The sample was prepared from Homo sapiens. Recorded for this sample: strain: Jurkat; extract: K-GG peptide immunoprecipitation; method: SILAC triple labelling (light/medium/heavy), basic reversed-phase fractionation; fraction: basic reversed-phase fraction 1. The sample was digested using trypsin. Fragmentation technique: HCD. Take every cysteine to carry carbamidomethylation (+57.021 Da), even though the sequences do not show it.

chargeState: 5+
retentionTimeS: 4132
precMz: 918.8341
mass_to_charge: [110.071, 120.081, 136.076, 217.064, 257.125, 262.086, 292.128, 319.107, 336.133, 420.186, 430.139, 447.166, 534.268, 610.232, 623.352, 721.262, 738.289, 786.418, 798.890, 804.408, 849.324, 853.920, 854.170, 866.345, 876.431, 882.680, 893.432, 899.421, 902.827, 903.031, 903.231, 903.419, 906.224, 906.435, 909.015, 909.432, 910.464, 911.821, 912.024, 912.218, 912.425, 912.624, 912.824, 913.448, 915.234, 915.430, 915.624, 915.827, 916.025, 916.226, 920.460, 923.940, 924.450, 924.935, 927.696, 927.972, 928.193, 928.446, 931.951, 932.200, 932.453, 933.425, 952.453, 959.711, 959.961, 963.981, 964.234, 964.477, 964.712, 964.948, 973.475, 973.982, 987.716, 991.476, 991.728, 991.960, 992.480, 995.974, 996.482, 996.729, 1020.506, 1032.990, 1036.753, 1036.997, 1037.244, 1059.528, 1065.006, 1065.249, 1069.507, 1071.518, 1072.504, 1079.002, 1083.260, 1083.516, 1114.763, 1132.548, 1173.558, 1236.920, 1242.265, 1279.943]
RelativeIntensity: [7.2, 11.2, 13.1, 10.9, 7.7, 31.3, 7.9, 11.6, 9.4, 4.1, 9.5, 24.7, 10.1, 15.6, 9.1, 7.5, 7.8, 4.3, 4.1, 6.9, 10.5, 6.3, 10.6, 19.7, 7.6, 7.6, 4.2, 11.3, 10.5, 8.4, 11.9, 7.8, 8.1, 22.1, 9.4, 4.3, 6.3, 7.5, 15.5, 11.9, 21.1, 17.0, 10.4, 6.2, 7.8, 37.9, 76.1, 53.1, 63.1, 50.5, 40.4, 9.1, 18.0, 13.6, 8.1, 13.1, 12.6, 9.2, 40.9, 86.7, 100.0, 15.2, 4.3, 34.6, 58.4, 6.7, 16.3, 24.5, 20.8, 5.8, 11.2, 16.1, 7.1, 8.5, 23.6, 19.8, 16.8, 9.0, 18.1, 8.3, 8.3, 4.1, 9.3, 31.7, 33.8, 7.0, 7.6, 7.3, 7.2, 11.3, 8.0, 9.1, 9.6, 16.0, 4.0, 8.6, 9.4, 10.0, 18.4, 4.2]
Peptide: M[Oxidation]NGQYQQPTDSLNNDNKYSLFAVVNHQGTLESGHYTSFIR (prob. 90%)
Modifications: oxidation on M1
Elemental formula: C199H297N57O67S
Mass error: +0.8 ppm
Intensity explained: 32%
Bond coverage: 11 of 39
Organism: Homo sapiens
Order not shown by the fragments: M1-N2, P8-V23, N25-E31, S32-H34, T36-R40
Peak labels:
* 623.352 = y5
* 786.418 = y6
* 534.268 = y9++
* 923.940 = y16++
* 973.475 = y17++
* 1242.265 = y33+++
* 262.086 = b2
* 319.107 = b3
* 447.166 = b4
* 610.232 = b5
* 738.289 = b6
* 866.345 = b7
* 964.477 = y17-H2O++
* 430.139 = b4-NH3
* 721.262 = b6-NH3
* 849.324 = b7-NH3
* 915.234 = precursor-H2O^5
* 915.430 = precursor-NH3^5
* 110.071 = imm(H)
* 120.081 = imm(F)
* 136.076 = imm(Y)
* 915.624 = precursor-NH3^5 13C
* 915.827 = precursor-NH3^5 13C2
* 916.025 = precursor-NH3^5 13C3
* 924.450 = y16++ 13C
* 973.982 = y17++ 13C